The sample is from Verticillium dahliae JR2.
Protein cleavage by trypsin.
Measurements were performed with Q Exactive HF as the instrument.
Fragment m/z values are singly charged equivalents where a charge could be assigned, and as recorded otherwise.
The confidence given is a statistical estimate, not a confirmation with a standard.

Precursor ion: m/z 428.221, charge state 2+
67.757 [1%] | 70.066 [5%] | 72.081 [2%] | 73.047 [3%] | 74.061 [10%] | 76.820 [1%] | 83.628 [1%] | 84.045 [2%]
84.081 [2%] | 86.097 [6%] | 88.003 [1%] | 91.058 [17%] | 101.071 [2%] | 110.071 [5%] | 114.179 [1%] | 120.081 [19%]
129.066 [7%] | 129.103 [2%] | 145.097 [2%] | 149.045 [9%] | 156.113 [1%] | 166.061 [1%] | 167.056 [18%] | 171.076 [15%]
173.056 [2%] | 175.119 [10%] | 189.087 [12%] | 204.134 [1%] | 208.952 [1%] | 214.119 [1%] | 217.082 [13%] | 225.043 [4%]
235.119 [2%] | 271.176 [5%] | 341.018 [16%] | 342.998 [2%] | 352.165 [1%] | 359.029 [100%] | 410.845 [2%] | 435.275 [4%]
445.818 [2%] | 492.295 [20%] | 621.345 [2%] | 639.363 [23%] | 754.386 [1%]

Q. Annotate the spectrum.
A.
175.119 y1
435.275 y3
492.295 y4
639.363 y5
754.386 y6
217.082 b2
271.176 y2-17
74.061 a1
189.087 a2
352.165 FGF internal
86.097 immonium L/I
120.081 immonium F

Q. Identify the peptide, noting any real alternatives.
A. TDFGFLR, very strong, 99%

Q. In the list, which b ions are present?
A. b2.

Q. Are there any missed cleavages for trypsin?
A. No missed sites.